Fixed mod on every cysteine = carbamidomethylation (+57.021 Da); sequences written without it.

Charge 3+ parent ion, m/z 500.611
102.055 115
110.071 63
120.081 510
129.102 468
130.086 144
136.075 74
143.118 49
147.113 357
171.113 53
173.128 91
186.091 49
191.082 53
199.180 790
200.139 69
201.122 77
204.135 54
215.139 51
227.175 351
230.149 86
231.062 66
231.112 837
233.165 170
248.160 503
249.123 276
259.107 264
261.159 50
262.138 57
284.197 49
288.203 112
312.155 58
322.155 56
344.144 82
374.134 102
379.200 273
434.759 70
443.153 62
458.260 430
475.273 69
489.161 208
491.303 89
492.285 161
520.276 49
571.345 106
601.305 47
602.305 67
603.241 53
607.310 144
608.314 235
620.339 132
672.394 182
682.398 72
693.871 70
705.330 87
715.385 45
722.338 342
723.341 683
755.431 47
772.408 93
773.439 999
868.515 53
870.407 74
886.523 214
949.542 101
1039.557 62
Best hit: IFSIEDIHEIRK (highly likely)
Cleavages seen: 5 of 11 | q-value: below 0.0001 | Protein's organism: Rhizobium johnstonii | Measured neutral mass: 1498.811 Da
Peak assignments: 120.081 is F immonium, 129.102 is y1-H2O, 147.113 is y1, 233.165 is a2, 130.086 is y1-NH3, 620.339 is y10++, 102.055 is E immonium, 682.398 is y5, 693.871 is y11++, 200.139 is y3-NH3++, 110.071 is H immonium, 1039.557 is y8, 261.159 is b2, 520.276 is y8++
Likely interfering peptide: ILTTLPVDK, charge 2, m/z 500.31; its peaks: 227.175 is b2, 262.138 is y2, 458.260 is y4, 571.345 is y5, 672.394 is y6, 773.439 is y7, 886.523 is y8

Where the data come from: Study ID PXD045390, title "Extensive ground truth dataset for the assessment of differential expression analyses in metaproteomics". The proteins were cleaved with trypsin. How were the spectra acquired? On Orbitrap Exploris 480, using HCD.